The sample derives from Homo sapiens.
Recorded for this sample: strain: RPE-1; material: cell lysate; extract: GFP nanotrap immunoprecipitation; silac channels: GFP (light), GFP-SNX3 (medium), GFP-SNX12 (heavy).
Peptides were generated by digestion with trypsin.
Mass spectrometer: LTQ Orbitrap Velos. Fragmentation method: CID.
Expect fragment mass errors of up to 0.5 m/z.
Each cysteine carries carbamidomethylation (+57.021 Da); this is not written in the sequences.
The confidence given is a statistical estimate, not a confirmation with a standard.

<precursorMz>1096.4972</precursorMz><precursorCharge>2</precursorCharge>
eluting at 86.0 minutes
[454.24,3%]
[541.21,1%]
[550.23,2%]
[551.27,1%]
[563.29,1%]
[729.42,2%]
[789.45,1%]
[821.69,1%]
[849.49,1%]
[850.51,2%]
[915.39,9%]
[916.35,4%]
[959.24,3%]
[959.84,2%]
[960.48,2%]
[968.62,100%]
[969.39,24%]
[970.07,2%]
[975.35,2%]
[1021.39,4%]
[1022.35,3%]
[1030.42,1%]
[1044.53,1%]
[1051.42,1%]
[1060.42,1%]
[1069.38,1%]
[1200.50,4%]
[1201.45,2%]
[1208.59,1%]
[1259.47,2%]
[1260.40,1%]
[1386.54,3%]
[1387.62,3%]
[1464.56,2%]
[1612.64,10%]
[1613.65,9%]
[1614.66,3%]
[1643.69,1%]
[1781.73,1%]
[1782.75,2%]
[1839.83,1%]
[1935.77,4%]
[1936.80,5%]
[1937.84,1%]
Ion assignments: y4 = 454.24, y5 = 541.21, y7 = 729.42, y9 = 915.39, y12 = 1200.50, y13 = 1386.54, y15 = 1612.64, y18 = 1935.77, y18²⁺ = 968.62, y11-H2O = 1069.38, b8-NH3 = 975.35, y9+i = 916.35, y12+i = 1201.45, y13+i = 1387.62, y15+i = 1613.65, y18+i = 1936.80
ID: QQPPEPEWIGDGESTSPSDK(+8) (90%)
Modifications: a heavy SILAC label on K20 | Chemical formula: C87[13C]6H138N22[15N]2O37 | Calculated mass: 2190.9797 Da | Bond coverage: 8 of 19 | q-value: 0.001 | Neutral mass: 2190.980 Da | Residues the ladder does not order: P3-E5, P6-E7, I9-D11, G12-E13, S14-T15, P17-K20